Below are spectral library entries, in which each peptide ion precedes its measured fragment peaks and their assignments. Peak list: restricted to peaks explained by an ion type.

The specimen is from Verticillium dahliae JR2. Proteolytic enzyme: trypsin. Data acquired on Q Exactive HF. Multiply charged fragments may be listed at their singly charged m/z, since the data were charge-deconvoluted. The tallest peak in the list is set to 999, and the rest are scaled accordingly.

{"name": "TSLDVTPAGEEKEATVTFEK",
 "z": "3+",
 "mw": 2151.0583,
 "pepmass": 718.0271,
 "moz": [1535.760,1636.807,1850.903,161.092,189.087,316.151,1735.875,284.160,417.199,1963.981,524.272,173.128,201.123,171.077,423.223,1367.663,276.155,215.103,187.108,1052.556,229.118,1618.792,924.473,795.427,684.339,258.144,1181.608,399.189,169.098,328.188,270.145,612.298,1438.710,1517.742,724.384,429.233,183.113,498.253,298.140,484.205,516.268,327.167,226.118],
 "I": [999,407,281,226,210,159,148,145,136,134,129,109,105,94,86,84,75,71,70,69,68,59,58,58,55,55,43,42,35,34,33,33,32,31,28,28,26,26,24,23,22,22,20],
 "assignment": ["y14","y15","y17","a2","b2","int(SLD)","y16","b3-18","b4","y18","y4","int(SL-28)","int(SL)","b2-18","y3","y12","y2","int(DV)","int(DV-28)","y9","int(LD)","y15-18","y8","y7","y12^2+","y2-18","y10","b4-18","int(PA)","int(LDV)","int(TPA)","int(PAGEEK)","y13","y14-18","y6","int(LDVT)","int(SL-18)","b5-18","int(SLD-18)","int(PAGEE)","b5","int(TPAG)","int(PAG)"]}
Chance of being right: 99%

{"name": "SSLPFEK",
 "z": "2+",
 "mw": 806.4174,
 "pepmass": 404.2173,
 "moz": [86.097,520.278,147.077,175.071,276.156,258.145,374.170,147.113,60.045,245.128,423.219,270.145,217.134,70.066,633.356,120.081,129.103,102.056,130.087,183.149,260.641,211.145,84.082,84.045,157.061],
 "I": [999,760,281,244,206,175,161,155,151,144,138,137,134,116,94,89,80,75,35,34,33,33,32,28,26],
 "assignment": ["imm(L/I)","y4","a2","b2","y2","y2-18","int(PFE)","y1","a1","int(PF)","y3","b3-18","int(PF-28)","imm(P)","y5","imm(F)","y1-18","imm(E)","y1-17","int(LP-28)","y4^2+","int(LP)","imm(K-17)","imm(E-18)","b2-18"]}
Chance of being right: 99%

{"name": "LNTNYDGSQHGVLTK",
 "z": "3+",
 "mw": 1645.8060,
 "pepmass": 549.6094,
 "moz": [926.507,1041.535,216.098,1204.599,228.135,248.161,517.334,136.076,129.102,147.113,654.394,361.245,211.108,130.087,1318.631,250.118,1516.704,200.139,710.352,198.088,188.103,1301.606,593.791,1402.657,230.149,908.486,327.699,460.311,215.138,329.180,278.114],
 "I": [999,949,793,656,607,535,528,510,481,449,447,415,414,260,241,234,216,189,188,172,142,133,118,114,105,86,78,73,69,68,66],
 "assignment": ["y9","y10","int(NT)","y11","b2","y2","y5","imm(Y)","y1-18","y1","y6","y3","b2-17","y1-17","y12","int(NY-28)","y14-17","a2","y13^2+","int(NT-18)","int(NT-28)","y12-17","y11-18^2+","y13-17","y2-18","y9-18","y6^2+","y4","int(LT)","b3","int(NY)"]}
Chance of being right: 99%

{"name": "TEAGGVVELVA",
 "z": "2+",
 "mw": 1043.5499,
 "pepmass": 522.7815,
 "moz": [86.097,189.123,743.357,515.246,725.347,203.103,614.313,102.055,497.231,231.097,229.118,596.303,185.166,398.166,285.154,342.203,838.430,201.123,213.160,487.250,302.134,84.045,715.360,90.056,416.176,586.319,215.139,243.134,359.159,214.119,302.205],
 "I": [999,397,393,248,228,194,183,180,174,166,132,122,93,77,75,68,67,66,65,61,55,54,47,28,26,26,25,24,18,17,16],
 "assignment": ["imm(L/I)","y2","b8","b6","b8-18","a2","b7","imm(E)","b6-18","b2","int(VE)","b7-18","int(LV-28)","b5-18","int(AGGV)","int(VEL)","b9-18","int(VE-28)","int(LV)","a6","b3","imm(E-18)","a8","y1","b5","a7","int(EL-28)","int(EL)","b4","int(GGV)","y3"]}
Chance of being right: 99%